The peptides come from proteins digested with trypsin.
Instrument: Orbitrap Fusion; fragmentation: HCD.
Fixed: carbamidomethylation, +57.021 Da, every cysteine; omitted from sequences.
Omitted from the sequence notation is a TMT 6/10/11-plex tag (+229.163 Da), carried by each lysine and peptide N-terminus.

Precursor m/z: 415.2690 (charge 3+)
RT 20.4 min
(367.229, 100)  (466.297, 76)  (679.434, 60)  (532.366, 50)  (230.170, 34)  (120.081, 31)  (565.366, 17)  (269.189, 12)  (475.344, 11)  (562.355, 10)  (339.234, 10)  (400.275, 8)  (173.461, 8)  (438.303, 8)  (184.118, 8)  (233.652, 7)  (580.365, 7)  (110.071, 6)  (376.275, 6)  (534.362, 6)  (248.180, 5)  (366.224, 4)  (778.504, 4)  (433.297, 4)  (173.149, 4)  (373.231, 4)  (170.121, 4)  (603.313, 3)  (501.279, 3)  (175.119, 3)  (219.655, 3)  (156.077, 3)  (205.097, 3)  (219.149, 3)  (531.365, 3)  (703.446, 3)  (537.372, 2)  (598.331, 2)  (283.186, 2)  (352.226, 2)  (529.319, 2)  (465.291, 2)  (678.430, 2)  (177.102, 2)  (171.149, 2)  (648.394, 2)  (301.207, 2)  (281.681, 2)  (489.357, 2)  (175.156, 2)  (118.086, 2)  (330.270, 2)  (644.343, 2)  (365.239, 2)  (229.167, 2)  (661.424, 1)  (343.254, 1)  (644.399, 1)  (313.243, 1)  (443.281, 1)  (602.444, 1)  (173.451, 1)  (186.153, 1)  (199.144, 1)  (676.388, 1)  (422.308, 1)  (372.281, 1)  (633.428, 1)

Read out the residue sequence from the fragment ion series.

With m/z 415.2690 and charge 3+, the precursor has a neutral mass of 1242.785 Da.

Starting from water plus a proton (19.018), the y series reads from the C-terminus:
y1 118.086: +99.068 = V
y2 475.344: +357.258 = K(+229.16)
y3 532.366: +57.022 = G
y4 679.434: +147.068 = F
y5 778.504: +99.070 = V
From the last y ion to the intact peptide (MH+): 465.29 = a mass that would fit H + V, after taking off the terminal +229.16

b series | from N-terminus | start H+ (1.007):
b1 367.229: +366.222 = H with the terminal +229.16
b2 466.297: +99.068 = V
b3 565.366: +99.069 = V

With a calculated mass of 1242.785 Da, HVVFGKV is the matched peptide.

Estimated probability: 98%
Ions assigned:
118.086  y1
475.344  y2
532.366  y3
679.434  y4
778.504  y5
367.229  b1
184.118  b1^2+
466.297  b2
233.652  b2^2+
565.366  b3
283.186  b3^2+
661.424  y4-18
339.234  a1
438.303  a2
537.372  a3
171.149  internal VV-28
177.102  internal FG-28
199.144  internal VV
205.097  internal FG
562.355  internal FGK
110.071  imm(H)
120.081  imm(F)
230.170  intact tag